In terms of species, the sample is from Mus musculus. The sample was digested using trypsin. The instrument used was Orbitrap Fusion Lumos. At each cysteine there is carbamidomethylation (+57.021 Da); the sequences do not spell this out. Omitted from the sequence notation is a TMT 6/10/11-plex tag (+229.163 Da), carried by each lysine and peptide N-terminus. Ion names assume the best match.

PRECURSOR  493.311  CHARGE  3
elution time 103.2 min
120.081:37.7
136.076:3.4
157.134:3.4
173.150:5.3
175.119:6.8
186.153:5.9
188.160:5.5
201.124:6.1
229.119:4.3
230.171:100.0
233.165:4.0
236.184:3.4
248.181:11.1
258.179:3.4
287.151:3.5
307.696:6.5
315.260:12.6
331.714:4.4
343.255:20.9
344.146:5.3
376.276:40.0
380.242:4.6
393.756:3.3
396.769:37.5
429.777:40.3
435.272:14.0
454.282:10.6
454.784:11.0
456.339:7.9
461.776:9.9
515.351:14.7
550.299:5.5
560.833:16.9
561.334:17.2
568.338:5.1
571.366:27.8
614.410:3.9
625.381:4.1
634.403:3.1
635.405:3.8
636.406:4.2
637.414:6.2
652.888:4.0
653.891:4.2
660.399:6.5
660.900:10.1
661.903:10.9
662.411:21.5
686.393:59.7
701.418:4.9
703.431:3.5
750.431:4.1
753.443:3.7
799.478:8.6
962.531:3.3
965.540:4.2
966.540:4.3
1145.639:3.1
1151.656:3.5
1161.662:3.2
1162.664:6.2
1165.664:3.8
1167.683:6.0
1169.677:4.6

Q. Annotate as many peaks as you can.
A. 230.171 -> tag ion; 686.393 -> b4; 376.276 -> y1; 120.081 -> imm(F); 396.769 -> y4^2; 571.366 -> b3; 343.255 -> b1; 515.351 -> y2-17; 315.260 -> a1; 454.784 -> y5^2 iso1; 454.282 -> y5^2; 799.478 -> b5; 456.339 -> b2; 201.124 -> internal LD-28; 344.146 -> internal LDD; 568.338 -> y7^2; 331.714 -> y3-17^2; 229.119 -> internal LD; 258.179 -> y2-17^2

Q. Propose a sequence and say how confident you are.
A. LLDDLFRK - 99%

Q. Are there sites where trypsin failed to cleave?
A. Yes: after R7 (1 in all).

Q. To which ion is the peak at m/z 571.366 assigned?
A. What appears at m/z 571.366 is b3, namely the first 3 residues (LLD), charge 1+.

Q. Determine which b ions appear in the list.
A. b1, b2, b3, b4 and b5.

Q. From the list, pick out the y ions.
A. y1, y4, y5 and y7.